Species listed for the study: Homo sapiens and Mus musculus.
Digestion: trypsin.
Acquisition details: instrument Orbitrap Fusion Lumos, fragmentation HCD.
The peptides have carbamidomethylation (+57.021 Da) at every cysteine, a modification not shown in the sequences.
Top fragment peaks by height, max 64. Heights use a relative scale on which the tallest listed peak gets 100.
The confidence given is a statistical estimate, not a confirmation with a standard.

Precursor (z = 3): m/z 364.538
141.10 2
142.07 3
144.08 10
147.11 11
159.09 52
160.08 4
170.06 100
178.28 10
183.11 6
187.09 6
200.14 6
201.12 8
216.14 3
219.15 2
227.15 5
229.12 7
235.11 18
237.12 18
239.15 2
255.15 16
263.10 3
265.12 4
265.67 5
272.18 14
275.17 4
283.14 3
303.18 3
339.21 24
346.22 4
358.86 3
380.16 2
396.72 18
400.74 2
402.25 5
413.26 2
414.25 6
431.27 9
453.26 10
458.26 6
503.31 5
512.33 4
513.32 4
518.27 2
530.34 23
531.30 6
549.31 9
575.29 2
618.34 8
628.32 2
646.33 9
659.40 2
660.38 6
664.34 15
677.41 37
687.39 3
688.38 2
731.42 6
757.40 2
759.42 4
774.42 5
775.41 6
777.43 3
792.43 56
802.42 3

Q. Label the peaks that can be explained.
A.
- y1, 147.11
- immonium W, 159.09
- y2-NH3, 201.12
- y4 2+, 216.14
- int(ID), 229.12
- int(DF-CO), 235.11
- int(DF), 263.10
- y5 2+, 265.67
- a2, 272.18
- y3, 275.17
- y6 2+, 339.21
- p-NH3 3+, 358.86
- y7 2+, 396.72
- y4-H2O, 413.26
- y4-NH3, 414.25
- y4, 431.27
- y8 2+, 453.26
- y5-NH3, 513.32
- int(DFVR), 518.27
- y5, 530.34
- y6-NH3, 660.38
- y6, 677.41
- y7-H2O, 774.42
- y7-NH3, 775.41
- y7, 792.43

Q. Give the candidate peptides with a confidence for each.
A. WIDFVRGAK [0.99]

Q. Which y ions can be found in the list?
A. y1, y3, y4, y5, y6, y7 and y8.